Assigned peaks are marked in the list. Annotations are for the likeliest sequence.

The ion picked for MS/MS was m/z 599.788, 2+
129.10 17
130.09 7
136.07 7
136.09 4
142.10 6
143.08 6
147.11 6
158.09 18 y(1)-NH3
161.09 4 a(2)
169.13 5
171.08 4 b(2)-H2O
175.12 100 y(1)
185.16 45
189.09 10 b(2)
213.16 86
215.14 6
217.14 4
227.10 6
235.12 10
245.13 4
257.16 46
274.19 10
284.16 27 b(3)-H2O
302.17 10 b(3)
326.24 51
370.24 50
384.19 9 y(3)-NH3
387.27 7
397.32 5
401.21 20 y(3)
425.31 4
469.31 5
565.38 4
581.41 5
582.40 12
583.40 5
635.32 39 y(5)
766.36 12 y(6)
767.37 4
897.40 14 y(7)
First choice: STIMMPHPER [almost certain, 99%]
Mods: none; Formula: C50H83N15O15S2; Monoisotopic mass: 1197.5634 Da; Explained intensity: 39%; Cleavages seen: 6 of 9; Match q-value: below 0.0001; From protein: Phosphoribosylformylglycinamidine synthase (purL, B4EZW3); Residues: 1255-1264; Species: Proteus mirabilis

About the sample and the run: The study covers Candida albicans and Proteus mirabilis HI4320. Sample conditions: strain: HI4320; medium: KBM cell culture medium; treatment: none (unconditioned medium); time: 5 h. Cleaved with trypsin. The mass spectrometer was Q Exactive HF.